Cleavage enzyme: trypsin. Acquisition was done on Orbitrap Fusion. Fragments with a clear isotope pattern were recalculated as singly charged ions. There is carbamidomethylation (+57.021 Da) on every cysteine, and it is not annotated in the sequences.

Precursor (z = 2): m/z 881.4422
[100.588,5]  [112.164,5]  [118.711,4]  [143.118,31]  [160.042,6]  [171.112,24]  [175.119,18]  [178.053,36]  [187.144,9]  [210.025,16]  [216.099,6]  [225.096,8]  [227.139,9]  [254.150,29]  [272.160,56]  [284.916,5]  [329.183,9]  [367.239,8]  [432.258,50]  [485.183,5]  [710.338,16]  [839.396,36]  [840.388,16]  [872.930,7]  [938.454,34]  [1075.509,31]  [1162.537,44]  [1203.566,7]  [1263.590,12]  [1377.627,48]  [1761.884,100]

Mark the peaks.
175.119 y1+ +R
432.258 y4+ +SAV
710.338 y6+ +YD
839.396 y7+ +E
938.454 y8+ +V
1075.509 y9+ +H
1162.537 y10+ +S
1263.590 y11+ +T
1377.627 y12+ +N
171.112 b2+ +GI
272.160 b3+ +T
254.150 b3-H2O+
367.239 b4-H2O+
143.118 a2+
872.930 parent-NH3++
216.099 int(NT)
225.096 int(SH)
329.183 int(TIN)

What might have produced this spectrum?
GITINTSHVEYDSAVR - 99%

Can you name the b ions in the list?
b2 and b3.